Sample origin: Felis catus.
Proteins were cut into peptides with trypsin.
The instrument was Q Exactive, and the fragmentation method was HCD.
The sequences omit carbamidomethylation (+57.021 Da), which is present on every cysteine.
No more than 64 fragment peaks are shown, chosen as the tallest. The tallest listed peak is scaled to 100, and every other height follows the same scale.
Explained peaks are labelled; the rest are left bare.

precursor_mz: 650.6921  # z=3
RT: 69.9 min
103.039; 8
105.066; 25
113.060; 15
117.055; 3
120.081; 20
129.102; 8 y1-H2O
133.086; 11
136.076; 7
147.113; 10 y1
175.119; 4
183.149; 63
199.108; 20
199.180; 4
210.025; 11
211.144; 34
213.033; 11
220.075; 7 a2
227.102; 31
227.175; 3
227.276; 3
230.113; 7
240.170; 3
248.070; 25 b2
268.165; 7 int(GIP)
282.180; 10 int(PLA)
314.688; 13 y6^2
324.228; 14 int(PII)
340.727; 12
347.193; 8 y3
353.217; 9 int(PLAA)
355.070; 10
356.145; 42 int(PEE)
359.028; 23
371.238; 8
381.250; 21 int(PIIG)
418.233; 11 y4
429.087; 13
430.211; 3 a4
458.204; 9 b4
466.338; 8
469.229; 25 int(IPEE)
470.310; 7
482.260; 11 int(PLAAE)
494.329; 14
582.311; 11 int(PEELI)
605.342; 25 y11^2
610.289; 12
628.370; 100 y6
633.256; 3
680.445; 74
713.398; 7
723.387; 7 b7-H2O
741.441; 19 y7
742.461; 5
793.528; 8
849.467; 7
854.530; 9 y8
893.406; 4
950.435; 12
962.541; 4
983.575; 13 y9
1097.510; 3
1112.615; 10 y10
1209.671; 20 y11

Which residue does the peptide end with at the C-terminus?
It is lysine (K).

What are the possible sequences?
SCPIIGIPEELIPLAAEK
Match confidence: confident, 99%
Runners-up: -